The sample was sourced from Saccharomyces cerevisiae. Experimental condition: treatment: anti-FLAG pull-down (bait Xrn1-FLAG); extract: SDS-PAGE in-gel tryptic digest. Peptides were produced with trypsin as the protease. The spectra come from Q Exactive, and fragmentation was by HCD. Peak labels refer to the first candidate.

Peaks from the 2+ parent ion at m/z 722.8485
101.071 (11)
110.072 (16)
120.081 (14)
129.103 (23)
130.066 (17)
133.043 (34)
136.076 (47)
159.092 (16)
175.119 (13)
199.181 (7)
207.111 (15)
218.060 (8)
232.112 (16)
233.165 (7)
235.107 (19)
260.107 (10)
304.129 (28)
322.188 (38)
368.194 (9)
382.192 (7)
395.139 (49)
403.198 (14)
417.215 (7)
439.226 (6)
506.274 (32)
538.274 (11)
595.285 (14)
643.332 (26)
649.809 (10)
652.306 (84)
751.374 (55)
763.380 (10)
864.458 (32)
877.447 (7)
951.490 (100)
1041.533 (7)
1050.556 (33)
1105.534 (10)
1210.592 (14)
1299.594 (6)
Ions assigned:
y1 +R: 175.119
y2 +F: 322.188
y5 +GTD: 595.285
y6 +G: 652.306
y7 +V: 751.374
y8 +L: 864.458
y9 +S: 951.490
y10 +V: 1050.556
y11 +C[Carbamidomethyl]: 1210.592
b2 +YA: 235.107
b3 +C[Carbamidomethyl]: 395.139
a2: 207.111
internal-C[Carbamidomethyl]V-CO: 232.112
internal-C[Carbamidomethyl]V: 260.107
F immonium: 120.081
C(cam) immonium: 133.043
Y immonium: 136.076
Possible peptides: {"YAC[Carbamidomethyl]VSLVGGTDFR": "confident"}
Chemical formula: C63H97N17O20S
Theoretical neutral mass: 1443.6816 Da
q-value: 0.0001
Protein match: ATP-dependent RNA helicase MSS116, mitochondrial (MSS116, P15424)
Species: Saccharomyces cerevisiae
Residues the ladder does not order: Y1-A2, G9-D11